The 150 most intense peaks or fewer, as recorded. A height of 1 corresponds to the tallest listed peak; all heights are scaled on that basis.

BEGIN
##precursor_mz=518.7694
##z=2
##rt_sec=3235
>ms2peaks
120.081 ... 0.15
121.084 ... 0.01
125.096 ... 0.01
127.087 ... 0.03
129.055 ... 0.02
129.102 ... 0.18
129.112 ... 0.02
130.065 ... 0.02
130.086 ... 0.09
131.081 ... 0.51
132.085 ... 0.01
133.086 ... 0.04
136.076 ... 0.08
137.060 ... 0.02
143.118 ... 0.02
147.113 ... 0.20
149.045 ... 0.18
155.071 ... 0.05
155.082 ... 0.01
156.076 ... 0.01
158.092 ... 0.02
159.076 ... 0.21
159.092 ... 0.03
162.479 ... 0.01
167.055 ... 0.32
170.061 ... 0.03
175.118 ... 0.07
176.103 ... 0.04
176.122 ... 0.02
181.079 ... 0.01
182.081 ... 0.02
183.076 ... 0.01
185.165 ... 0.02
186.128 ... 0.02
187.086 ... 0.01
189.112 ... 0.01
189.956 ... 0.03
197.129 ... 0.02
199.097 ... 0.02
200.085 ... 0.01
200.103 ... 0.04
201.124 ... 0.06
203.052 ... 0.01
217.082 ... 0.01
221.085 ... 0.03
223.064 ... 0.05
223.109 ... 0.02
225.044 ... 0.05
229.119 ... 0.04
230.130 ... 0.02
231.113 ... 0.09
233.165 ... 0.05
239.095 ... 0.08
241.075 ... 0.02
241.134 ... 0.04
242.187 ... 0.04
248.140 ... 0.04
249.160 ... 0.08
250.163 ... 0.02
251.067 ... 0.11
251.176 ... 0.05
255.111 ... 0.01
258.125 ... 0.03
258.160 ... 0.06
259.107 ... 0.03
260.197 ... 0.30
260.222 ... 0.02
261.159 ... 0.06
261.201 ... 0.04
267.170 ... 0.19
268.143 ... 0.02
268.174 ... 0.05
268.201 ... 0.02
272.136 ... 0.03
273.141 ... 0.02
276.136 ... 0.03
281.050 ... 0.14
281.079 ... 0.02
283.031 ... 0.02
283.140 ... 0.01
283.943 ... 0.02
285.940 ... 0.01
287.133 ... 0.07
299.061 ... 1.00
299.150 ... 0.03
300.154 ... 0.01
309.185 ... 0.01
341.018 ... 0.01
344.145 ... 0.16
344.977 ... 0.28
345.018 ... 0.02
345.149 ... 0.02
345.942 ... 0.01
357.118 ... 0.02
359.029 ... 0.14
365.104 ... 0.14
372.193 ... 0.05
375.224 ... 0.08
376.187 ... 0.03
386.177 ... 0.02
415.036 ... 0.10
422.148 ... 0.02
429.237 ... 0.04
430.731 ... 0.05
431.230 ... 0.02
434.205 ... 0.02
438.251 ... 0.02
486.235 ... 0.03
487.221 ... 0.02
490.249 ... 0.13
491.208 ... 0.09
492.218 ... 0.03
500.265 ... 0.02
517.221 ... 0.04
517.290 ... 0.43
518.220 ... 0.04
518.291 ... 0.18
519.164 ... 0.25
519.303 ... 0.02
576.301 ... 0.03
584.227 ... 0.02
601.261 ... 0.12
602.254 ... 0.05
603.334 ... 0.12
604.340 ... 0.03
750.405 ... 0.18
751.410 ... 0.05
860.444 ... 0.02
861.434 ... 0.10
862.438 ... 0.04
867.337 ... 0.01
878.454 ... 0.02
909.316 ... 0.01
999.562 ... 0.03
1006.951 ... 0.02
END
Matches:
1) SAQFLDDIK (firm, 99%)
Modifications: none
Calculated monoisotopic mass: 1035.5237 Da
Error: +0.6 ppm
Bond coverage: 7 of 8
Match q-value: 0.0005
Source protein: DNA-directed RNA polymerase subunit beta' (rpoC, A0A918Q9F5)
Location: 630-638
Organism: Echinicola pacifica
Observed mass: 1035.524 Da
Order taken from the database: S1-A2
Matched peaks:
131.081: a2
260.197: y2
159.076: b2
147.113: y1
750.405: y6
129.102: y1-H2O
344.145: LDD internal
120.081: imm F
490.249: y4
603.334: y5
861.434: y7-NH3
130.086: y1-NH3
375.224: y3
287.133: b3
751.410: y6 isotope
430.731: y7-H2O++
242.187: y2-H2O
261.201: y2 isotope
862.438: y7-NH3 isotope
376.187: FLD internal
604.340: y5 isotope
878.454: y7
434.205: b4
345.149: LDD internal isotope
431.230: y7-H2O++ isotope
860.444: y7-H2O
121.084: imm F isotope
132.085: a2 isotope

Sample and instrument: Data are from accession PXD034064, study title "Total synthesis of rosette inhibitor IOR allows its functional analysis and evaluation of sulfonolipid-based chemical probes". Proteolysis was carried out with trypsin.